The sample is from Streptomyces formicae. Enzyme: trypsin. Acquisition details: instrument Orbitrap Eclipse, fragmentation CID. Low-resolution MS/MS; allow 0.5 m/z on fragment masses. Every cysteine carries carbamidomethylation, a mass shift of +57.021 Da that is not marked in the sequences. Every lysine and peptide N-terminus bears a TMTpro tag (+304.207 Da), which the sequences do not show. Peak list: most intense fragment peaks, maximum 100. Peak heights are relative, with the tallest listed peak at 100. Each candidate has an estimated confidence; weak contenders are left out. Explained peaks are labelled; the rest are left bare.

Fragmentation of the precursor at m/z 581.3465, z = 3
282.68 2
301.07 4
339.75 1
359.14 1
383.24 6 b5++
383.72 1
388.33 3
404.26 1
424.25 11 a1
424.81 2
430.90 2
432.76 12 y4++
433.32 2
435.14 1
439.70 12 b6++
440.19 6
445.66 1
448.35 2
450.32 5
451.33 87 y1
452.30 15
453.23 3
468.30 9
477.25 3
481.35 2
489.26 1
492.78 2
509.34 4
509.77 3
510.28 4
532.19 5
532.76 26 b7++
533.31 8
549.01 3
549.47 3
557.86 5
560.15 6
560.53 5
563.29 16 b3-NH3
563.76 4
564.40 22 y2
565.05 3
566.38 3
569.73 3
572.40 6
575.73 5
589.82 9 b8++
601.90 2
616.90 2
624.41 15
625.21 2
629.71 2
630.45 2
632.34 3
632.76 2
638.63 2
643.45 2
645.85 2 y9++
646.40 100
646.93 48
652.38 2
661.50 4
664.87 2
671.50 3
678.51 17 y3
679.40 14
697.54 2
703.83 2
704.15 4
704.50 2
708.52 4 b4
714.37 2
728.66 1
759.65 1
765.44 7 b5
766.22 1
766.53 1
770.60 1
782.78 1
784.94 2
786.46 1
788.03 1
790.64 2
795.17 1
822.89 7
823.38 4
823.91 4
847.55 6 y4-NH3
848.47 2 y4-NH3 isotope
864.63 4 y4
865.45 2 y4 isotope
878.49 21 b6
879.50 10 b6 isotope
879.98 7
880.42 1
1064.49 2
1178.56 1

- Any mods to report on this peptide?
  No, none to report.

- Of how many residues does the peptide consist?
  Peptide length = 10 residues.

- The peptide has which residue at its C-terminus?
  Lysine, K.

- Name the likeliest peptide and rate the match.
  #1 FAGQGLWNIK (near certain)

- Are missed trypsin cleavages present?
  No.